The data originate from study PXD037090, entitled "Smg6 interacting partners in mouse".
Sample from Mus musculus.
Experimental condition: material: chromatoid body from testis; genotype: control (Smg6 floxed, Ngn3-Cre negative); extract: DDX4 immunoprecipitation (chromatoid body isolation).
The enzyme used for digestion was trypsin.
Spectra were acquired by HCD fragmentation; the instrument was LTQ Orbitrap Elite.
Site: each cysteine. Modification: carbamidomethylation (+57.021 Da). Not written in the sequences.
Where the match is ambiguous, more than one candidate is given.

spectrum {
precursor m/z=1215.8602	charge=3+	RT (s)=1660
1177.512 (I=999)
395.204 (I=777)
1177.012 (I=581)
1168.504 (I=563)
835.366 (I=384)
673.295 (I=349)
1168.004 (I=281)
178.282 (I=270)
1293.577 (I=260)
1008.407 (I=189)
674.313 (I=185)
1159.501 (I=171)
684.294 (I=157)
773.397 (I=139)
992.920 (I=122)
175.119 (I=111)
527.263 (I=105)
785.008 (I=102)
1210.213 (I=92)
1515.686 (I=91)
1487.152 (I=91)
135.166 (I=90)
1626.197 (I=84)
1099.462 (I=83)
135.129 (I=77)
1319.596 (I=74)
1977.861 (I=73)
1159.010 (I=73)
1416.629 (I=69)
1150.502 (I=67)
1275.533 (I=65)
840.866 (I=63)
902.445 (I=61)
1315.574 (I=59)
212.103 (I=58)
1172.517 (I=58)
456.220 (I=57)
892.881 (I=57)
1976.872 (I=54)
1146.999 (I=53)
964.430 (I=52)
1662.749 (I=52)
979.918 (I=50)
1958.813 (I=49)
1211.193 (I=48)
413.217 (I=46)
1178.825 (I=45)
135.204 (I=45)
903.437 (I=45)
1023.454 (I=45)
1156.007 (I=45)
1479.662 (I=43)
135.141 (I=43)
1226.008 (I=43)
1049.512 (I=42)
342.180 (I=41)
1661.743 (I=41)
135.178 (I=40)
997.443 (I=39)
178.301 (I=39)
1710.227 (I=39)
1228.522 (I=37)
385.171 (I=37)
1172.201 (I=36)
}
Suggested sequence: GGPPFAFVEFEDPRDAEDAVYGRDGYDYDGYR
Conf.: 90%
PTMs: none
Precursor mass error: -4.6 ppm
Matched intensity: 70%
Cleavages seen: 14 of 31
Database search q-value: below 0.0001
From protein: Serine/arginine-rich splicing factor 1 (Srsf1, Q6PDM2)
Location: 52-83
Protein's organism: Mus musculus
Neutral mass: 3644.559 Da
Residues whose order the peaks leave open: G1-P3, P4-F5, F7-V8, E11-D12, P13-D15, A16-E17, A19-D24, G25-D27, Y28-D29, G30-Y31
Explained peaks: {"175.119": "y1", "212.103": "b3", "342.180": "internal PPF", "395.204": "y3", "413.217": "internal PPFA", "456.220": "b5", "527.263": "b6", "673.295": "y5", "684.294": "internal PRDAED", "773.397": "b8", "835.366": "y14(2+)", "892.881": "y15(2+)", "902.445": "b9", "992.920": "y17(2+)", "1008.407": "y8", "1049.512": "b10", "1146.999": "b21-17(2+)", "1168.004": "y20-18(2+)", "1168.504": "y20-17(2+)", "1177.012": "y20(2+)", "1177.512": "y20(2+) 13C", "1226.008": "y21-17(2+)", "1293.577": "b12", "1319.596": "b24(2+)", "1487.152": "b27(2+)", "1626.197": "b29(2+)", "1976.872": "b18", "1977.861": "b18 13C"}